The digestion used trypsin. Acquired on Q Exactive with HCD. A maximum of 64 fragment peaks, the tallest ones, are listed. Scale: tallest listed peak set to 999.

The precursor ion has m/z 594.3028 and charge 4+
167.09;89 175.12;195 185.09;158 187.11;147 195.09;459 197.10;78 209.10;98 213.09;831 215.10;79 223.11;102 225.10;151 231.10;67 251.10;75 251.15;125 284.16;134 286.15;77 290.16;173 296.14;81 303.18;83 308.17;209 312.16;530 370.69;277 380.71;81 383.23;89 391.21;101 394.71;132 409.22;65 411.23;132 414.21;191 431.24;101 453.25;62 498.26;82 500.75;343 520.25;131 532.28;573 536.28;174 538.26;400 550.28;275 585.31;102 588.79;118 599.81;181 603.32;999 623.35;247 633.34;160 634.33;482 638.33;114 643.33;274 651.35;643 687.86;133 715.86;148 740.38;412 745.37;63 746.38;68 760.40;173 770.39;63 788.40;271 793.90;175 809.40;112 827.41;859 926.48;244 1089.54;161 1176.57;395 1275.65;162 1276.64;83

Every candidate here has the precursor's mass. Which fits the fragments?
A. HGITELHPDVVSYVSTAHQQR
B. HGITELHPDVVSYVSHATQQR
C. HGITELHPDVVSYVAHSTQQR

Choose B, HGITELHPDVVSYVSHATQQR.

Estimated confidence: almost certain
Interpreted peaks: 167.09 is a2; 175.12 is y1; 185.09 is int(PD-CO); 187.11 is int(VS); 195.09 is b2; 197.10 is int(SH-CO); 209.10 is int(HA); 213.09 is int(PD); 215.10 is int(DV); 223.11 is int(SY-CO); 225.10 is int(SH); 231.10 is int(TE); 251.10 is int(SY); 251.15 is int(LH); 286.15 is y2-NH3; 290.16 is b3-H2O; 296.14 is int(SHA); 303.18 is y2; 308.17 is b3; 312.16 is int(PDV); 370.69 is y6++; 391.21 is b4-H2O; 394.71 is b7++; 409.22 is b4; 411.23 is int(PDVV); 414.21 is y7++; 431.24 is y3; 498.26 is int(PDVVS); 500.75 is b9++; 520.25 is b5-H2O; 532.28 is y4; 538.26 is b5; 550.28 is b10++; 585.31 is y5-H2O; 588.79 is y10++; 599.81 is b11++; 603.32 is y5; 623.35 is a6; 633.34 is b6-H2O; 634.33 is b12-H2O++; 638.33 is y11++; 643.33 is b12++; 651.35 is b6; 687.86 is y12++; 715.86 is b13-H2O++; 740.38 is y6; 745.37 is y13++; 746.38 is y20+++; 760.40 is a7; 770.39 is b7-H2O; 788.40 is b7; 793.90 is y14++; 809.40 is y7-H2O; 827.41 is y7; 926.48 is y8; 1089.54 is y9; 1176.57 is y10; 1275.65 is y11